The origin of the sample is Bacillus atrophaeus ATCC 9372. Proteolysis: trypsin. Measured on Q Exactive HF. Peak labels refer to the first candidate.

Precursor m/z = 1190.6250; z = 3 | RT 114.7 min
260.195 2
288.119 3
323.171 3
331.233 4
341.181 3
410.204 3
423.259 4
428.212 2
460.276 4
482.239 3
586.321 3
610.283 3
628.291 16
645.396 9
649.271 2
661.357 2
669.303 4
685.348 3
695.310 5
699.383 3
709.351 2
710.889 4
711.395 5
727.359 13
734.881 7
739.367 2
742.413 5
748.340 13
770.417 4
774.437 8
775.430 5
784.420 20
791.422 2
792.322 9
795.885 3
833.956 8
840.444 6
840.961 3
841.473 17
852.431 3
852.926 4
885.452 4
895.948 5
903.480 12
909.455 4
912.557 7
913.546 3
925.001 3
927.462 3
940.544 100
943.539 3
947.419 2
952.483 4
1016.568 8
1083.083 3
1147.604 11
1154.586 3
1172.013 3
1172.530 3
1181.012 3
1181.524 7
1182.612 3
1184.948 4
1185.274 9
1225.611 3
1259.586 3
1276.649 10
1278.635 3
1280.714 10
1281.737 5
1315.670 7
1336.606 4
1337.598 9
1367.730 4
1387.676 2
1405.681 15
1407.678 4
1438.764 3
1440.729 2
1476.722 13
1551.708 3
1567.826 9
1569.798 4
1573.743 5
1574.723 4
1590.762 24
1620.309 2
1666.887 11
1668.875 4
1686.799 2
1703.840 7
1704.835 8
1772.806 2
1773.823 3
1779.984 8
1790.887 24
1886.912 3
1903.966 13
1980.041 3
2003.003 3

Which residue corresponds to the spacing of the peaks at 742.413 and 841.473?
gap=99.060; residue=valine (V); residue mass=99.068

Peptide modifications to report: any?
None.

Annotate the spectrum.
- y3, 331.23
- y4, 460.28
- y6, 645.40
- y7, 774.44
- y8, 903.48
- y9, 1016.57
- y10, 1147.60
- y11, 1276.65
- y12, 1405.68
- y13, 1476.72
- y14, 1590.76
- y14++, 795.89
- y15, 1703.84
- y15++, 852.43
- y16, 1790.89
- y16++, 895.95
- y17, 1903.97
- y17++, 952.48
- y18, 2003.00
- y25++, 1315.67
- b6, 742.41
- b7, 841.47
- b8, 940.54
- b12, 1280.71
- b13, 1367.73
- b14, 1438.76
- b15, 1567.83
- b15++, 784.42
- b16, 1666.89
- b16++, 833.96
- b17, 1779.98
- b21++, 1083.08
- b30++, 1620.31
- y8-H2O, 885.45
- y12-H2O, 1387.68
- y14-NH3, 1573.74
- y15-NH3, 1686.80
- y16-NH3, 1773.82
- y17-NH3, 1886.91
- b14-H2O++, 710.89
- b14-NH3++, 711.40
- b18-H2O++, 925.00
- p-NH3+++, 1184.95
- int. SAE, 288.12
- int. VPGS, 341.18
- int. LNAE, 428.21
- y15++ isotope, 852.93
- p-NH3+++ isotope, 1185.27
- y15 isotope, 1704.84

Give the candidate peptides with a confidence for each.
LREITEVVPGSVSAEVISLNAEEMIEEGKELAK 0.99